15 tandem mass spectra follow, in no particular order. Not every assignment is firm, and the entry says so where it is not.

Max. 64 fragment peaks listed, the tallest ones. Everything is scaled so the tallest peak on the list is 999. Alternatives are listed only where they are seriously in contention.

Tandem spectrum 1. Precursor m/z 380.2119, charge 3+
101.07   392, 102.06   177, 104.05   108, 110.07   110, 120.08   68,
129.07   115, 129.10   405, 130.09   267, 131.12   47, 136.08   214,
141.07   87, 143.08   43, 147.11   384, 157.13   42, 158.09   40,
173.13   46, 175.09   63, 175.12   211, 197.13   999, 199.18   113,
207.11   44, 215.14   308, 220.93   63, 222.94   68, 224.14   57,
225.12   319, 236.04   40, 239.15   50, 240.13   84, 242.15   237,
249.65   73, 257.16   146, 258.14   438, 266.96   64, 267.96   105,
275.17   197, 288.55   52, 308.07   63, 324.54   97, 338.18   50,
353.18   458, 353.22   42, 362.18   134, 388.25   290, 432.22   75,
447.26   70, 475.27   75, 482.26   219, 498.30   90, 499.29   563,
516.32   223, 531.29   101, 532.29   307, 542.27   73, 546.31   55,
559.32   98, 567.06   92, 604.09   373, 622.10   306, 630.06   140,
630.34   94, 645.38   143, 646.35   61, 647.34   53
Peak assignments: 147.11 = y1; 275.17 = y2; 647.34 = y6; 242.15 = b2; 129.10 = y1-18; 130.09 = y1-17; 257.16 = y2-18; 258.14 = y2-17; 224.14 = b2-18; 225.12 = b2-17; 362.18 = b3-17; 475.27 = b4-17; 546.31 = b5-17; 338.18 = b6-17(2+); 101.07 = a1; 102.06 = immonium E; 110.07 = immonium H
Peptide matches:
#1 QLHLAEATQK (prob. 40%)
#2 QLHLAEAQTK (prob. 35%)
The peaks leave doubt about the order of one residue pair.

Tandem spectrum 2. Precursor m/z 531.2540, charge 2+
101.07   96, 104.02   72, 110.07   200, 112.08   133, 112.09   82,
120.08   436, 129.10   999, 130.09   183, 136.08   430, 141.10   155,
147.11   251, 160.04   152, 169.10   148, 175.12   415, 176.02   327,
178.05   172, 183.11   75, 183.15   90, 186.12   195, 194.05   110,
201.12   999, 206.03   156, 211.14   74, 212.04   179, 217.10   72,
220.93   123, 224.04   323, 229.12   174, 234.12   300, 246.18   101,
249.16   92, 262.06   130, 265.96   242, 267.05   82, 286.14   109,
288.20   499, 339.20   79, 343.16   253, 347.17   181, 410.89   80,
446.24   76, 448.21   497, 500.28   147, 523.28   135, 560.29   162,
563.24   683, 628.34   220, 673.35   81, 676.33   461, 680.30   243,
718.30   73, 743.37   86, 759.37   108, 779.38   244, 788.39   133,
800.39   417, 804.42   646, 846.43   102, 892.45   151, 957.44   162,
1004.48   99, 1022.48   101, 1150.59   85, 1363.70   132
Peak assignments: 175.12 = y1; 288.20 = y2; 500.28 = y4; 628.34 = y5; 743.37 = y6; 800.39 = y7; 234.12 = a2; 101.07 = immonium Q; 112.09 = immonium R-17; 120.08 = immonium F
Peptide matches:
#1 NFGDQPDIR (prob. 95%)
Error: -0.3 ppm; Bonds covered: 6 of 8; Order not fixed by the main ion series: N1-F2, P6-D7

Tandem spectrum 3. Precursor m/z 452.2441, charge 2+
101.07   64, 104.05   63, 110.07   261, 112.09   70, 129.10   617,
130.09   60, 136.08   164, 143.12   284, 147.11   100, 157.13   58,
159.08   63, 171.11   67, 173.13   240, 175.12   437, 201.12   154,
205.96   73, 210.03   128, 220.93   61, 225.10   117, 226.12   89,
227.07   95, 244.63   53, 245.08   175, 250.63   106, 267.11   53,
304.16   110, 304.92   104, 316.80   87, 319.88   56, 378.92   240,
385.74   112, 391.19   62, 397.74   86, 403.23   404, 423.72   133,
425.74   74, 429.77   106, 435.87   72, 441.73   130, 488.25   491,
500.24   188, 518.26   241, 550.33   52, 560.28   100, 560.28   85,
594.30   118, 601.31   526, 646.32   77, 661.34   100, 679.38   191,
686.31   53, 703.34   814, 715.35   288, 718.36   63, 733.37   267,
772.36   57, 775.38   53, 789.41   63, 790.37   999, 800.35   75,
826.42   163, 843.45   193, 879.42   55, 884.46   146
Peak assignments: -
Peptide matches: not identified

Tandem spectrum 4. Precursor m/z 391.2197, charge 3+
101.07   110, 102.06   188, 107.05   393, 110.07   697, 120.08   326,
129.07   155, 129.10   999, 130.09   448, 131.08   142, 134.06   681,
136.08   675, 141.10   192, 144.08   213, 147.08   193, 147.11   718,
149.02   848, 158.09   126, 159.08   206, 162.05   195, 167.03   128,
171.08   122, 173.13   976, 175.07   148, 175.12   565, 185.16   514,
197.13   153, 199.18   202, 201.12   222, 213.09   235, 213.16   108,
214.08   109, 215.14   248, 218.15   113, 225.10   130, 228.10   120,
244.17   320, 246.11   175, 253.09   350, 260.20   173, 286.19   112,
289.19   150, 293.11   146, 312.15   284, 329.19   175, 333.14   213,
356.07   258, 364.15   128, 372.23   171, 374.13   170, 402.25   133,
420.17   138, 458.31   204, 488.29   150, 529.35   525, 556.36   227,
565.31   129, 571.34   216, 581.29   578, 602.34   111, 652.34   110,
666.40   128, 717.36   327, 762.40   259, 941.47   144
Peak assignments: 175.12 = y1; 488.29 = y4; 602.34 = y5; 717.36 = y6; 213.16 = b2; 158.09 = y1-17; 941.47 = y8-18; 185.16 = a2; 101.07 = immonium Q; 102.06 = immonium E
Peptide matches:
#1 LVEIDNGKQR (prob. 75%)

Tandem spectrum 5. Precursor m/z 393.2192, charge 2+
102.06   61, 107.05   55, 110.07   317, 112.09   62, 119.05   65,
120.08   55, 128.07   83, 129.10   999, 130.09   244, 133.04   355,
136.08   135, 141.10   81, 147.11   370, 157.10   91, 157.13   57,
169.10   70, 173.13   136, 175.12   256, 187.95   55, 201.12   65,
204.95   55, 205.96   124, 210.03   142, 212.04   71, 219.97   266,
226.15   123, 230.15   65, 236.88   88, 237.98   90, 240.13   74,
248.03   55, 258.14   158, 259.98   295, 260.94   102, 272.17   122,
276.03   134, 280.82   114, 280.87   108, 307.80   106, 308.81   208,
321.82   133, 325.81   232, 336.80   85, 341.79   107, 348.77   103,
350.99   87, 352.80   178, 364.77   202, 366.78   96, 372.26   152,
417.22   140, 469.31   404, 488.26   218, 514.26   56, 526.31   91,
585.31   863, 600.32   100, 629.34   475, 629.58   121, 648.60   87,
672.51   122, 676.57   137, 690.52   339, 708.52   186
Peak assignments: 175.12 = y1; 417.22 = y3; 488.26 = y4; 585.31 = y5; 201.12 = b2; 173.13 = a2; 112.09 = immonium R-17
Peptide matches:
#1 LSPANQR (prob. 50%)

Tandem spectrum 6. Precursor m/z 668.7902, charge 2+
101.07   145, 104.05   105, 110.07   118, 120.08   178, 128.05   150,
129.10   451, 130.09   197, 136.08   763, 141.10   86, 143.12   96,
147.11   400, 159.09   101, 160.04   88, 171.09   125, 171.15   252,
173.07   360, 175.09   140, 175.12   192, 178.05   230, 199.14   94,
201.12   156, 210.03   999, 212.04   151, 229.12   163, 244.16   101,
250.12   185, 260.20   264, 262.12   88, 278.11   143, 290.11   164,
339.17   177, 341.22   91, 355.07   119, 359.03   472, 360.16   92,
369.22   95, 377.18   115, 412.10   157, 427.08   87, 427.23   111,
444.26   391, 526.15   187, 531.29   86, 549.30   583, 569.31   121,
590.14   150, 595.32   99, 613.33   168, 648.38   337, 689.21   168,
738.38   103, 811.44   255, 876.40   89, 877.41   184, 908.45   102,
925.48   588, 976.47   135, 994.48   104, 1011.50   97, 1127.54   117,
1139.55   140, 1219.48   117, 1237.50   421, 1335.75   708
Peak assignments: -
Peptide matches: not identified

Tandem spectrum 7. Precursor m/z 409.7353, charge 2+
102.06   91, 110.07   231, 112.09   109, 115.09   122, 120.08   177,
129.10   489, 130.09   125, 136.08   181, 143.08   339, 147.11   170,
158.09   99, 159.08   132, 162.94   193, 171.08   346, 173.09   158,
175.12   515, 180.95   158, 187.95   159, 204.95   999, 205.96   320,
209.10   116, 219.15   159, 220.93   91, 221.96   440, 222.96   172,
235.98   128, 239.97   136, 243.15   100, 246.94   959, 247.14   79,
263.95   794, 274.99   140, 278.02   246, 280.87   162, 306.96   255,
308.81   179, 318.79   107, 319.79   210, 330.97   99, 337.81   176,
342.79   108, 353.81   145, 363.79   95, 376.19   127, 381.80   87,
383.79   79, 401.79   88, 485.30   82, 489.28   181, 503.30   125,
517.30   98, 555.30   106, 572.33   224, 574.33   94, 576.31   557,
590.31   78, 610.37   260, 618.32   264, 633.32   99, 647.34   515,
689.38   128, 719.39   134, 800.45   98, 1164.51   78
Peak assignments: -
Peptide matches: unknown

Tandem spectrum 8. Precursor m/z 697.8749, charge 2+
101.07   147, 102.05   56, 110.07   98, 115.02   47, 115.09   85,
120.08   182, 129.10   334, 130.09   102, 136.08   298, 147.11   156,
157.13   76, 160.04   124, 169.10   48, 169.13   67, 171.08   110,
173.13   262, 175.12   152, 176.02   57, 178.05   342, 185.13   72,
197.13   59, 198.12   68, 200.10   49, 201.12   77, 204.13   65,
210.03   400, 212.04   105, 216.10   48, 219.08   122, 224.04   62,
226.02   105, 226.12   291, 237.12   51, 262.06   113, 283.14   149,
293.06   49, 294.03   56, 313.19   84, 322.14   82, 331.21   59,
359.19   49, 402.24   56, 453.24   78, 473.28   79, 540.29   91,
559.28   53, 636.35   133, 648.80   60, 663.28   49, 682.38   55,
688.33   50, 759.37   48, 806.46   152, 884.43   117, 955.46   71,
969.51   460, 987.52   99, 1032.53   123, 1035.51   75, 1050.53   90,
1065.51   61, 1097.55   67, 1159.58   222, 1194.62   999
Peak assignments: -
Peptide matches: no confident match

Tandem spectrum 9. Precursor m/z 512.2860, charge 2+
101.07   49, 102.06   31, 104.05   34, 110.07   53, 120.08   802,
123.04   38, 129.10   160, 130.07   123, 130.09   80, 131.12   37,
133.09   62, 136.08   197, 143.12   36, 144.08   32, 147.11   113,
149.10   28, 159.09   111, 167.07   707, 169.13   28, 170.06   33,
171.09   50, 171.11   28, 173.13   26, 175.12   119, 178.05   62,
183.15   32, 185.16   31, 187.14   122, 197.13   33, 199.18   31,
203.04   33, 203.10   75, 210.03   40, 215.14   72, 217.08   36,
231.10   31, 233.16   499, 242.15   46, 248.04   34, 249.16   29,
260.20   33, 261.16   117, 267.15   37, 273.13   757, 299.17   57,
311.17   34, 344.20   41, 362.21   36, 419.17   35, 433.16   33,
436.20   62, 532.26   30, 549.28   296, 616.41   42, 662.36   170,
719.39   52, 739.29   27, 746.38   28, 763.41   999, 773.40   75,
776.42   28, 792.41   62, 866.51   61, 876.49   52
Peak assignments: 175.12 = y1; 436.20 = y3; 549.28 = y4; 662.36 = y5; 763.41 = y6; 261.16 = b2; 362.21 = b3; 419.17 = y3-17; 532.26 = y4-17; 746.38 = y6-17; 344.20 = b3-18; 233.16 = a2; 187.14 = int IT-28; 197.13 = int IT-18; 215.14 = int IT; 120.08 = immonium F
Peptide matches:
#1 FITILC[+57.0215]TR (prob. 95%)
Error: -0.8 ppm; Bonds covered: 5 of 7; Order not fixed by the main ion series: F1-I2, C6-T7

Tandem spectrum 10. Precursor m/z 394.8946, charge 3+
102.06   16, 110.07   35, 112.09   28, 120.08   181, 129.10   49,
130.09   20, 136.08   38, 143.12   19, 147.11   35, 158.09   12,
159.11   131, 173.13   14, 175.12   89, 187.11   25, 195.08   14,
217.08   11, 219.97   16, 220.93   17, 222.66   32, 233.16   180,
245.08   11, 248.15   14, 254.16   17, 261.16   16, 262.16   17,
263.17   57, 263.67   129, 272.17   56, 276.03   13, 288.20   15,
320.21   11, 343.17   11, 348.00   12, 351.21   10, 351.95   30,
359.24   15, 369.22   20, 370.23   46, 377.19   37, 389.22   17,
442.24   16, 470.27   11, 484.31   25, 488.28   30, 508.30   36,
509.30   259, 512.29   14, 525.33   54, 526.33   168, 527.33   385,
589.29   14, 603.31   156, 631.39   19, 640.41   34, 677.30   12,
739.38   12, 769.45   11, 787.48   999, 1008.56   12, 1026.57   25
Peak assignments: 175.12 = y1; 222.66 = y3(2+); 1026.57 = y9; 343.17 = b3; 442.24 = b4; 739.38 = b7; 1008.56 = b9; 158.09 = y1-17; 389.22 = prec-17(3+); 102.06 = immonium E; 112.09 = immonium R-17
Peptide matches:
#1 RGEVPAELRR (prob. 50%)

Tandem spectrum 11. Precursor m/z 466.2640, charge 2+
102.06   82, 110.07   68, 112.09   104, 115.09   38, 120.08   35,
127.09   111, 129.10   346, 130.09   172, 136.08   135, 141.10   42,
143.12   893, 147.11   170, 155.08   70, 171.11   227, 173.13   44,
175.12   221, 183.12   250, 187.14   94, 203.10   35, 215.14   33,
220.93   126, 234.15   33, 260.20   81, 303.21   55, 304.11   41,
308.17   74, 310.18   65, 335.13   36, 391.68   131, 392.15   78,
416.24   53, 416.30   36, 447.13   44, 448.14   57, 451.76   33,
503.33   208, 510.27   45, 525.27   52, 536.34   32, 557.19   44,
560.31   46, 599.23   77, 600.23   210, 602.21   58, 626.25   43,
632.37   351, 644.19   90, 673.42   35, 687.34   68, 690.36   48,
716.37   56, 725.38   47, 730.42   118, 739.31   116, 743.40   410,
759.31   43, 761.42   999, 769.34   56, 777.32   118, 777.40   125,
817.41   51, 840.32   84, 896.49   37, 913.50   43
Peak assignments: 175.12 = y1; 303.21 = y2; 416.30 = y3; 503.33 = y4; 632.37 = y5; 761.42 = y6; 171.11 = b2; 743.40 = y6-18; 143.12 = a2; 102.06 = immonium E; 112.09 = immonium R-17
Peptide matches:
#1 GIEESLKR (prob. 90%)
Error: +0.0 ppm; Bonds covered: 6 of 7; Order not fixed by the main ion series: G1-I2

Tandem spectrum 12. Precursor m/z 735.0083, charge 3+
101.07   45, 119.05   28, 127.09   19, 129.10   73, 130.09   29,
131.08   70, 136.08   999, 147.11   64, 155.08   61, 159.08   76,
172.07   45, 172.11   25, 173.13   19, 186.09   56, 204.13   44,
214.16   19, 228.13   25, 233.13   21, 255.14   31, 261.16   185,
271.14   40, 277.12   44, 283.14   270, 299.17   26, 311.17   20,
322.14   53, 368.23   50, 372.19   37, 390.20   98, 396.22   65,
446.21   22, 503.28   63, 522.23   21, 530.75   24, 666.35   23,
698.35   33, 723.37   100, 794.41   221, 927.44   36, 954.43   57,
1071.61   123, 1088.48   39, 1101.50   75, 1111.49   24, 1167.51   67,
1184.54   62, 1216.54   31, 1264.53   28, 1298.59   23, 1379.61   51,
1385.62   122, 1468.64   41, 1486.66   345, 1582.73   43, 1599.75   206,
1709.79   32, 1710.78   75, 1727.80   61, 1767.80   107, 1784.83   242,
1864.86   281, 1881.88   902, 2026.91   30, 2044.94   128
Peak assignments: -
Peptide matches: unidentified

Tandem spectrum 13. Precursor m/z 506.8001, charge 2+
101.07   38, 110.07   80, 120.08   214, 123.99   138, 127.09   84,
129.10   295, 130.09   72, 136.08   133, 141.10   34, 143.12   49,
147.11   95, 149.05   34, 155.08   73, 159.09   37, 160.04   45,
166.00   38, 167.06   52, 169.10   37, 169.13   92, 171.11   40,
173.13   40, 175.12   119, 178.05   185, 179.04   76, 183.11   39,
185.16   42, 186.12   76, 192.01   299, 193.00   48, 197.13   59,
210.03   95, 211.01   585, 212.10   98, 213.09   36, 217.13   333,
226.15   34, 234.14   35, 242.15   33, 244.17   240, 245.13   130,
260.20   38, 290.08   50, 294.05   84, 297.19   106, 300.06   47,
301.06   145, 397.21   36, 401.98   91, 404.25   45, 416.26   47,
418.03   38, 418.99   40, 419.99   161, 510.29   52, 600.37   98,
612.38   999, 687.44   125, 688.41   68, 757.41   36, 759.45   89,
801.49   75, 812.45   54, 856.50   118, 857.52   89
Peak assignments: 175.12 = y1; 416.26 = y3; 612.38 = y5; 759.45 = y6; 856.50 = y7; 129.10 = a2; 226.15 = a3; 101.07 = immonium Q; 120.08 = immonium F
Peptide matches:
#1 GVPFPVLQR (prob. 75%)

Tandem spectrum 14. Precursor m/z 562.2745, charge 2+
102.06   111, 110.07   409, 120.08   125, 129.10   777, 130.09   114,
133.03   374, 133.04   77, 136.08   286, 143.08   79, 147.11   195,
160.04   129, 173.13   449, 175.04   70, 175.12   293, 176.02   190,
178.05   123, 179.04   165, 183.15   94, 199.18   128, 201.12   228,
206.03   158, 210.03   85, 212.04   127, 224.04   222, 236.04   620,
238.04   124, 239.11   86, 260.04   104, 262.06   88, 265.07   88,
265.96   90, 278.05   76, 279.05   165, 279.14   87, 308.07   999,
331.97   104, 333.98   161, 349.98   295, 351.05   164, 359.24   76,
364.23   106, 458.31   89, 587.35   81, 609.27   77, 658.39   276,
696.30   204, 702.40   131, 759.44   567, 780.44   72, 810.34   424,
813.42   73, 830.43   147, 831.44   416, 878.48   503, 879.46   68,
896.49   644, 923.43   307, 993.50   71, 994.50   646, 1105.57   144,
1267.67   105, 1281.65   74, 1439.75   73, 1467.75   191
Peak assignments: 175.12 = y1; 609.27 = y5; 696.30 = y6; 810.34 = y7; 923.43 = y8; 201.12 = b2; 173.13 = a2; 102.06 = immonium E
Peptide matches:
#1 SIINSMSESR (prob. 85%)
Error: +0.5 ppm; Bonds covered: 5 of 9; Order not fixed by the main ion series: S1-I2, M6-S9

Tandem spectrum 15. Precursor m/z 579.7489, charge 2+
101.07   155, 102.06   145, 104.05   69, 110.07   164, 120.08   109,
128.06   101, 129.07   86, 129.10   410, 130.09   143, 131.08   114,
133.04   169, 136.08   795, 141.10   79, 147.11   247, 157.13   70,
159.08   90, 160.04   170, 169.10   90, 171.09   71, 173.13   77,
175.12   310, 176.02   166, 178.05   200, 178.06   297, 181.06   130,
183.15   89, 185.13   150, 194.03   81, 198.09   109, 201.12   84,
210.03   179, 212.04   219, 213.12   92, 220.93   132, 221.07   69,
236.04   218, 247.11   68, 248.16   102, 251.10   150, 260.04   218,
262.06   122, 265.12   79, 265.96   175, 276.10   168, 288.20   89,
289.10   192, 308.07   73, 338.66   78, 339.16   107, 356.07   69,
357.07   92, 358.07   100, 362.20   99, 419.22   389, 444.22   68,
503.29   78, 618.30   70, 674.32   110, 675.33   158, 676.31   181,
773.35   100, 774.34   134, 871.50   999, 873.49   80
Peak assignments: -
Peptide matches: no reliable match

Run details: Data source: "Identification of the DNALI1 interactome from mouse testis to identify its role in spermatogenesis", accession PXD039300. The sample analysed here came from Mus musculus. Protease used: trypsin. Note that fragments of known charge are reported as if singly charged.